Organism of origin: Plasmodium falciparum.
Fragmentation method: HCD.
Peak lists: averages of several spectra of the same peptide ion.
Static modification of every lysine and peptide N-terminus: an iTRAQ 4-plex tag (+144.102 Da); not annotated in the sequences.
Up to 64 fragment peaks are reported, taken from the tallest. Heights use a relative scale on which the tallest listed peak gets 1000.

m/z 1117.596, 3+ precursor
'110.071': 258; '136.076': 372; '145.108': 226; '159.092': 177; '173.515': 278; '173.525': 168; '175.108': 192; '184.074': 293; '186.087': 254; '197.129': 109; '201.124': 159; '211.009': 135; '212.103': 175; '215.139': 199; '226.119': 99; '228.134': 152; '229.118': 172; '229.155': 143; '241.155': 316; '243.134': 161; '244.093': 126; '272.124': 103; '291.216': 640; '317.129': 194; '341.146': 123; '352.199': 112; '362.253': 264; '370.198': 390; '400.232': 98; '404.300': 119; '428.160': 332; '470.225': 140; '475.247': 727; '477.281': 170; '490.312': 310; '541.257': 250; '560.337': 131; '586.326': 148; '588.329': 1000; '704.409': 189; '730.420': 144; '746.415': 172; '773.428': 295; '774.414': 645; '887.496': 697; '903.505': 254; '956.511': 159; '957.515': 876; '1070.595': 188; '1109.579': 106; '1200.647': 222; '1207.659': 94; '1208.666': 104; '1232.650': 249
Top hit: AMQLWLPAGDTLLEM[Oxidation]IVTHLPSPADAQK
How sure: 90%
Could also be: none
Calculated mass: 3349.7658 Da | Explained intensity: 59% | Backbone bonds with an ion: 10 of 27
Identified fragments:
* 588.329 = b4
* 957.515 = y8
* 475.247 = b3
* 887.496 = b6
* 774.414 = b5
* 291.216 = y1
* 490.312 = y3
* 773.428 = y6
* 110.071 = imm(H)
* 1232.650 = y22^2+
* 145.108 = cleaved tag
* 1200.647 = y22-CH4SO^2+
* 215.139 = int. TL
* 1070.595 = y9
* 159.092 = imm(W)
* 746.415 = a5
* 243.134 = int. LE
* 201.124 = int. VT
* 560.337 = a4
* 244.093 = int. AGD
* 341.146 = int. PAGD
* 352.199 = int. THL
* 197.129 = int. TL-H2O
* 1208.666 = y10 M+1
* 226.119 = int. PAG
* 1207.659 = y10